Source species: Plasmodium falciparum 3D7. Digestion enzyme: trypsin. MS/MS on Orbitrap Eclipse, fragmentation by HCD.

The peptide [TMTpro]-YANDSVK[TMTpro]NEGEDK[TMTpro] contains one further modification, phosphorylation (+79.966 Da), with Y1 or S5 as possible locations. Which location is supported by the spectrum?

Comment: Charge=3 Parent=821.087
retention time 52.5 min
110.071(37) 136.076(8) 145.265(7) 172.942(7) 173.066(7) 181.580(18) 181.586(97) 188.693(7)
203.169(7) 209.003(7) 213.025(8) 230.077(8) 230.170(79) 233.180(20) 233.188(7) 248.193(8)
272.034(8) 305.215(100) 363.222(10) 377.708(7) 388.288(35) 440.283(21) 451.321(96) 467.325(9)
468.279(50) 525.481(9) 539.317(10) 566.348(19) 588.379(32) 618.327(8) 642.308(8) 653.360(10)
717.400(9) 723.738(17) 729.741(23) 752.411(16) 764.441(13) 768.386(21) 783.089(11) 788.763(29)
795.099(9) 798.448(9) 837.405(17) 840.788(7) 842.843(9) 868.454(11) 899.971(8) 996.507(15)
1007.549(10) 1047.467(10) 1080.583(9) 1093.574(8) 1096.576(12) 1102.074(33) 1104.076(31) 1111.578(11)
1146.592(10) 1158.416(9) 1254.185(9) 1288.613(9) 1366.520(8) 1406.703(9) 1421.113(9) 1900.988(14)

The residue carrying it is S5: [TMTpro]-YANDS[Phospho]VK[TMTpro]NEGEDK[TMTpro]. Compatible with b1 at 468.279, b3 at 653.360 and b4 at 768.386: S5. Not compatible: Y1.

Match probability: 99%
Peak labels:
imm(Y) 136.076
intact tag 305.215
a1 440.283
y1 451.321
b1 468.279
b2 539.317
y2 566.348
b3 653.360
y4 752.411
b4 768.386
y9-H3PO4^2 798.448
b5-H3PO4 837.405